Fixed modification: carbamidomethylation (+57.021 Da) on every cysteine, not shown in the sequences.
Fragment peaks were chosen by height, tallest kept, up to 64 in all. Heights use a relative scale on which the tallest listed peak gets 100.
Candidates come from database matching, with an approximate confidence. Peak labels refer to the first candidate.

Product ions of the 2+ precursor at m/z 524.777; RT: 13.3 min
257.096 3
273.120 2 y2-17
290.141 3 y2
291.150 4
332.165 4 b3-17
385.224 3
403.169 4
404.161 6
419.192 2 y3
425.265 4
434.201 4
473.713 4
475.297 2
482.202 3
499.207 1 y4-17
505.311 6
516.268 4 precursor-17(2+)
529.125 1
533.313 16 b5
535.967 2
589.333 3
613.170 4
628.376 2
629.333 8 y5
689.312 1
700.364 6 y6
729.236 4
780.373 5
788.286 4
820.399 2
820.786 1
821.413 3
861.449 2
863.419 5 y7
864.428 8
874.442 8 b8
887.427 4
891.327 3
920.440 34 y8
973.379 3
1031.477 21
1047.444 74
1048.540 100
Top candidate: KGYAIPEDR (confidence 0.99)
Modifications: none
Share of listed intensity explained: 25%
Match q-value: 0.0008
Measured neutral mass: 1047.539 Da
Order not shown by the fragments: none

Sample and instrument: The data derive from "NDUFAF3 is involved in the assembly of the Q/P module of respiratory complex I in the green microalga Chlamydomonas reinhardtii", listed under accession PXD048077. Species sampled: Chlamydomonas reinhardtii. Sample details: material: purified mitochondria; extract: immunoprecipitation eluate. For digestion, trypsin was used. Instrument for these spectra: Q Exactive.